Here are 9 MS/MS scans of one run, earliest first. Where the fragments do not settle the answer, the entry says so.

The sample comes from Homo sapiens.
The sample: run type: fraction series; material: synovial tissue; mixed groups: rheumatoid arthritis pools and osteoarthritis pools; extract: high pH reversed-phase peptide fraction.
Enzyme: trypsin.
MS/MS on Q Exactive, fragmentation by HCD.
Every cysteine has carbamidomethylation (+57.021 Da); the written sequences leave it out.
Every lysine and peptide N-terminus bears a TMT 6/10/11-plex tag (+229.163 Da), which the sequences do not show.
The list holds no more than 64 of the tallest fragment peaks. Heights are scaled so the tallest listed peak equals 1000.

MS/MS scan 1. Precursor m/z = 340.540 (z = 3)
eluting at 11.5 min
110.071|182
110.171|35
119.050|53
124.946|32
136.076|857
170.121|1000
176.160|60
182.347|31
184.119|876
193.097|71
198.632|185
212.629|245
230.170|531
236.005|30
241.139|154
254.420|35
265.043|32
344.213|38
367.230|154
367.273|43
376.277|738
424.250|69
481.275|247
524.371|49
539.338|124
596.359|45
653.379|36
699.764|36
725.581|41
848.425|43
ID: no confident match

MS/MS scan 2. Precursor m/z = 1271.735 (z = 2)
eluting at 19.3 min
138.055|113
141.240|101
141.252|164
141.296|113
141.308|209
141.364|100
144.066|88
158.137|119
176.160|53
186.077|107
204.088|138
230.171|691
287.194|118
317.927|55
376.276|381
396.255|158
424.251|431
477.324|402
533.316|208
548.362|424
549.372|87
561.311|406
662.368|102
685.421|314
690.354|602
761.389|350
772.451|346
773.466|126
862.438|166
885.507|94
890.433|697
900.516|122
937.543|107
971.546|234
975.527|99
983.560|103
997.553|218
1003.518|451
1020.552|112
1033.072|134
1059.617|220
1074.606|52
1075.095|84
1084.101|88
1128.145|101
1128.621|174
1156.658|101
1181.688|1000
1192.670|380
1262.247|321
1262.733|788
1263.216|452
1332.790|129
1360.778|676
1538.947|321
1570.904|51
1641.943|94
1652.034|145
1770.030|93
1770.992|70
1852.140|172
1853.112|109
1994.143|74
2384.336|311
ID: GHHEAEIKPLAQSHATK via the M+1 peak
Chance of being right: 0.65
Competing matches: GHHEAELKPLAQSHATK via the M+1 peak (0.35)
Peak identities (first sequence):
| m/z | ion |
|---|---|
| 1181.688 | y9 |
| 890.433 | b6 |
| 230.171 | intact tag |
| 1360.778 | b8 |
| 690.354 | b4 |
| 1003.518 | b7 |
| 424.251 | b2 |
| 548.362 | y3 |
| 561.311 | b3 |
| 477.324 | y2 |
| 376.276 | y1 |
| 761.389 | b5 |
| 772.451 | y5 |
| 1538.947 | y10 |
| 685.421 | y4 |
| 971.546 | y7 |
| 1059.617 | y15^2 |
| 997.553 | b14^2 |
| 533.316 | a3 |
| 862.438 | a6 |
| 396.255 | a2 |
| 1652.034 | y11 |
| 1033.072 | b15^2 |
| 1332.790 | a8 |
| 900.516 | y6 |
| 287.194 | b1 |
| 1128.145 | y16^2 |
| 975.527 | a7 |
| 885.507 | b12^2 |
| 1641.943 | b11 |
| 1075.095 | b16-NH3^2 |
| 1570.904 | b10 |

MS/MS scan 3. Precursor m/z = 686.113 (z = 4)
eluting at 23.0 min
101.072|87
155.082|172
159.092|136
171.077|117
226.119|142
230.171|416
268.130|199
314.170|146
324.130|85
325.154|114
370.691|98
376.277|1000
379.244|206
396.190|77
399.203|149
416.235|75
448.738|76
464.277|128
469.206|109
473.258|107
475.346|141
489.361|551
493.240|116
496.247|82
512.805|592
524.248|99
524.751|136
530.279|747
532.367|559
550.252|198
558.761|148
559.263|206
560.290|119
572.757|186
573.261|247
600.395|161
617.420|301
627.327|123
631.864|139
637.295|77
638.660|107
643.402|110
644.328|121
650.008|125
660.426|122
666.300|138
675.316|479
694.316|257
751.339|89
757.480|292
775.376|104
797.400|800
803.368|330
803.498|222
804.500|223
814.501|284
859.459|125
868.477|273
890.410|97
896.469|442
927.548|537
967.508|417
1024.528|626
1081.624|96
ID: GEGGPP(ox)GVAGPP(ox)GGSGPAGPP(ox)GPQGVK
Chance of being right: 0.65
Competing matches: none
Peak identities:
| m/z | ion |
|---|---|
| 376.277 | y1 |
| 797.400 | b7 |
| 530.279 | b4 |
| 1024.528 | b10 |
| 512.805 | y8^2 |
| 532.367 | y3 |
| 927.548 | y7 |
| 896.469 | b8 |
| 967.508 | b9 |
| 230.171 | intact tag |
| 757.480 | y5 |
| 814.501 | y6 |
| 868.477 | a8 |
| 379.244 | y5^2 |
| 268.130 | int(GPP(ox)) |
| 155.082 | int(GP) |
| 226.119 | int(PQ) |
| 475.346 | y2 |
| 464.277 | y7^2 |
| 859.459 | y17^2 |
| 627.327 | b5 |
| 660.426 | y4 |
| 171.077 | int(P(ox)G) |
| 493.240 | int(PP(ox)GPQ) |
| 325.154 | int(GGPP(ox)) |
| 643.402 | y4-NH3 |
| 469.206 | int(PP(ox)GGSG) |
| 473.258 | b3 |
| 1081.624 | y9 |
| 101.072 | imm Q |
| 396.190 | int(P(ox)GPQ) |
| 416.235 | b2 |

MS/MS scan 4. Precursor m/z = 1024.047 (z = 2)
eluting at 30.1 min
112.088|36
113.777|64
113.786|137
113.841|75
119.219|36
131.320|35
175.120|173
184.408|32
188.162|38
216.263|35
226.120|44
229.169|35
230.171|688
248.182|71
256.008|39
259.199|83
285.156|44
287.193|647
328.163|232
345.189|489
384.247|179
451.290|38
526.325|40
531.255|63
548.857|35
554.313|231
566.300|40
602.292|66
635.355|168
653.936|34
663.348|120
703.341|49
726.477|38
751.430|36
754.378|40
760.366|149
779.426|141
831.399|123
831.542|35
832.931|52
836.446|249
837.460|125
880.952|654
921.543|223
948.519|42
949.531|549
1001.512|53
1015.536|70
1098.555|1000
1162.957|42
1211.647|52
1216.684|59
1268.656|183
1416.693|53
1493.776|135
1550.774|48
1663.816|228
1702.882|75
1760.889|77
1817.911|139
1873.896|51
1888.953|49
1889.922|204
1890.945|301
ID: GPP(ox)GPQGLPGLAGTAGEP(ox)GR
Chance of being right: 0.75
Competing matches: none
Peak identities:
| m/z | ion |
|---|---|
| 1098.555 | y12 |
| 230.171 | intact tag |
| 880.952 | y19^2 |
| 287.193 | b1 |
| 949.531 | b8 |
| 345.189 | y3 |
| 836.446 | b7 |
| 328.163 | y3-NH3 |
| 554.313 | b4 |
| 1663.816 | y18 |
| 921.543 | a8 |
| 1268.656 | y14 |
| 384.247 | b2 |
| 175.120 | y1 |
| 760.366 | y8 |
| 779.426 | b6 |
| 1493.776 | y16 |
| 831.399 | y9 |
| 259.199 | a1 |
| 1760.889 | y19 |
| 1702.882 | b17 |
| 1015.536 | prec-NH3^2 |
| 602.292 | y6 |
| 531.255 | y5 |
| 1216.684 | b11 |
| 1001.512 | y11 |
| 1211.647 | y13 |
| 703.341 | y7 |
| 1550.774 | y17 |
| 226.120 | int(PQ) |
| 751.430 | a6 |
| 112.088 | imm R-NH3 |

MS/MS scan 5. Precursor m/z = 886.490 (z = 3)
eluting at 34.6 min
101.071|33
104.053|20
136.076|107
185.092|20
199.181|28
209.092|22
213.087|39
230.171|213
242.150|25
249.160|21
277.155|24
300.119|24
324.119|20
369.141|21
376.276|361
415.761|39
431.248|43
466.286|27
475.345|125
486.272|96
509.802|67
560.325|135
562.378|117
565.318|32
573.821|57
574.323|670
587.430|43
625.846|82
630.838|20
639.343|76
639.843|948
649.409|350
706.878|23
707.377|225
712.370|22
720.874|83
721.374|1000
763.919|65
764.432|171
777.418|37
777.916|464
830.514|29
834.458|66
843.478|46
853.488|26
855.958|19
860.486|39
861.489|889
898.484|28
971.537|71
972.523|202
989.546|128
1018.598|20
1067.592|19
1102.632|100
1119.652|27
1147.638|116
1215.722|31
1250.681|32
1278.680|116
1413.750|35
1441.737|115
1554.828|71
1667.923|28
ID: KGGETSEMYLIQPDSSVK via the M+1 peak
Chance of being right: 0.90
Competing matches: none
Peak identities:
| m/z | ion |
|---|---|
| 721.374 | b9^2 |
| 639.843 | b8^2 |
| 861.489 | y6 |
| 574.323 | b7^2 |
| 777.916 | b10^2 |
| 376.276 | y1 |
| 649.409 | y4 |
| 230.171 | intact tag |
| 972.523 | y7-NH3 |
| 764.432 | y5 |
| 989.546 | y7 |
| 475.345 | y2 |
| 562.378 | y3 |
| 1278.680 | b8 |
| 1147.638 | b7 |
| 1441.737 | b9 |
| 136.076 | imm Y |
| 1102.632 | y8 |
| 486.272 | y7-H2O^2 |
| 971.537 | y7-H2O |
| 1554.828 | b10 |
| 509.802 | b6^2 |
| 834.458 | b11^2 |
| 843.478 | y6-H2O |
| 431.248 | y6^2 |
| 587.430 | b1 |
| 415.761 | b4^2 |
| 213.087 | int(PD) |
| 1413.750 | a9 |
| 101.071 | imm Q |
| 565.318 | b7-H2O^2 |
| 1250.681 | a8 |
| 1215.722 | y9 |
| 830.514 | b4 |
| 1667.923 | b11 |
| 898.484 | b12^2 |
| 466.286 | b5^2 |
| 242.150 | int(IQ) |
| 277.155 | int(YL) |
| 300.119 | int(PDS) |
| 712.370 | b9-H2O^2 |
| 249.160 | int(YL-CO) |
| 1018.598 | b6 |
| 630.838 | b8-H2O^2 |
| 185.092 | int(PD-CO) |
| 104.053 | imm M |

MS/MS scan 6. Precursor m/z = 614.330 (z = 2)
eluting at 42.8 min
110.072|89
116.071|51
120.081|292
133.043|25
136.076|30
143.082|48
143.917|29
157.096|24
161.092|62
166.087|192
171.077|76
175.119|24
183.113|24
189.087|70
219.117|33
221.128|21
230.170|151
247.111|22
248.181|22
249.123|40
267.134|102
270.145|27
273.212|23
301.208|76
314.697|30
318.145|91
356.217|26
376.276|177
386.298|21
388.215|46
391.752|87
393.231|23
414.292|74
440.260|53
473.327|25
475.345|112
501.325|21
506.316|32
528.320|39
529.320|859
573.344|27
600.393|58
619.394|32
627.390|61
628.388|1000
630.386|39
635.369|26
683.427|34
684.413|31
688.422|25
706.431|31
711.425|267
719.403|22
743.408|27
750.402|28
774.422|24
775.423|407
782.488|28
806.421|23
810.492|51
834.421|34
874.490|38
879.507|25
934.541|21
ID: ALDVM(ox)VSTF
Chance of being right: 0.99
Competing matches: none
Peak identities:
| m/z | ion |
|---|---|
| 628.388 | b4 |
| 529.320 | b3 |
| 775.423 | b5 |
| 120.081 | imm F |
| 711.425 | b5-CH4SO |
| 166.087 | y1 |
| 230.170 | intact tag |
| 267.134 | y2 |
| 301.208 | b1 |
| 171.077 | int(ST-H2O) |
| 414.292 | b2 |
| 189.087 | int(ST) |
| 161.092 | int(ST-CO) |
| 600.393 | a4 |
| 810.492 | b6-CH4SO |
| 249.123 | y2-H2O |
| 874.490 | b6 |
| 219.117 | int(VM(ox)-CO) |
| 273.212 | a1 |
| 247.111 | int(VM(ox)) |
| 501.325 | a3 |
| 386.298 | a2 |

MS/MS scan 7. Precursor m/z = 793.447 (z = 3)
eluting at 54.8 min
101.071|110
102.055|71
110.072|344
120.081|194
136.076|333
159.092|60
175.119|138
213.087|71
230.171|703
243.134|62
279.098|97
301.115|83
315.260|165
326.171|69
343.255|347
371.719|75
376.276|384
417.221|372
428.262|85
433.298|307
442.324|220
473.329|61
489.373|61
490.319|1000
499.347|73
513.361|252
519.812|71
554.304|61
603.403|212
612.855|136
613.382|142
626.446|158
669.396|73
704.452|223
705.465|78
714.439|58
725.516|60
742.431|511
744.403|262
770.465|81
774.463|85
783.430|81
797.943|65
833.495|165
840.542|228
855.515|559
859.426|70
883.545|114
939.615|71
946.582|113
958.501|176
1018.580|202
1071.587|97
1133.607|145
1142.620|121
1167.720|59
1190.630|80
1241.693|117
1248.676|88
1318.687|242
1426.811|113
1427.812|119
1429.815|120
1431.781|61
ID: RLENLLQQVSAEDFEK via the M+1 peak
Chance of being right: 0.40
Competing matches: none
Peak identities:
| m/z | ion |
|---|---|
| 855.515 | b5 |
| 742.431 | b4 |
| 376.276 | y1 |
| 120.081 | imm F |
| 612.855 | b8^2 |
| 428.262 | b5^2 |
| 371.719 | b4^2 |
| 499.347 | b2 |
| 714.439 | a4 |

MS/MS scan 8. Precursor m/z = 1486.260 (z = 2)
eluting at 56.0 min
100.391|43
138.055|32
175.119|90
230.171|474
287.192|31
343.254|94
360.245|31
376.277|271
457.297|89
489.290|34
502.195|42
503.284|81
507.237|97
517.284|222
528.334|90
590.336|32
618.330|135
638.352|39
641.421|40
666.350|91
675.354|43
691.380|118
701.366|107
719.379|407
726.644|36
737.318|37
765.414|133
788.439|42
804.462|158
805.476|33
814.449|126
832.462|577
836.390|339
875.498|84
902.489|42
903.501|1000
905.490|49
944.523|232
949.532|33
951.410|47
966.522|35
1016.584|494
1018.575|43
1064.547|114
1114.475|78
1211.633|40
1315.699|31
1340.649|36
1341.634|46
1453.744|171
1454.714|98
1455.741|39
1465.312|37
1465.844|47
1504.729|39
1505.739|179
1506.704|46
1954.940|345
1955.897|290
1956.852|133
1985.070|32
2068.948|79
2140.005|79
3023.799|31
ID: GTETTLALPMASDLLLYDVTENSMR via the M+1 peak
Chance of being right: 0.99
Competing matches: none
Peak identities:
| m/z | ion |
|---|---|
| 903.501 | b7 |
| 832.462 | b6 |
| 1016.584 | b8 |
| 230.171 | intact tag |
| 719.379 | b5 |
| 1954.940 | y17 |
| 836.390 | y7 |
| 517.284 | b3 |
| 1453.744 | y12 |
| 804.462 | a6 |
| 618.330 | b4 |
| 814.449 | b6-H2O |
| 691.380 | a5 |
| 701.366 | b5-H2O |
| 507.237 | y4 |
| 175.119 | y1 |
| 1114.475 | y9 |
| 951.410 | y8 |
| 502.195 | int(PMASD) |
| 737.318 | y6 |
| 1340.649 | y11 |
| 489.290 | a3 |
| 590.336 | a4 |
| 287.192 | b1 |
| 1315.699 | b11 |
| 360.245 | a2 |

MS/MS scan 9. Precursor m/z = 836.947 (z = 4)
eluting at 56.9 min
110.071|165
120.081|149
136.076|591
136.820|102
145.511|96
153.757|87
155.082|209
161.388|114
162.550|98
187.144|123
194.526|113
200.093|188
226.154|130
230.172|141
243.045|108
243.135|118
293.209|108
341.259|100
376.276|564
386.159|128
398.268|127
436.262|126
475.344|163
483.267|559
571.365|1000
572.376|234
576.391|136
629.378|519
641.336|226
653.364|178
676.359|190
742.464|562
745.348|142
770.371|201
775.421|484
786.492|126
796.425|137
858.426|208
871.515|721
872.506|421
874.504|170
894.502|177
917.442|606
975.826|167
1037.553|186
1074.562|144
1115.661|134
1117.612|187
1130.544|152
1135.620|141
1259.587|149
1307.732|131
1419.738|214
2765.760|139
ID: LEVPPEADGTLLTDLMPGVEYVVTVTAER via the M+1 peak
Chance of being right: 0.90
Competing matches: none
Peak identities:
| m/z | ion |
|---|---|
| 571.365 | b3 |
| 136.076 | imm Y |
| 775.421 | y7 |
| 1419.738 | y13 |
| 676.359 | y6 |
| 1037.553 | y9 |
| 894.502 | b6 |
| 874.504 | y8 |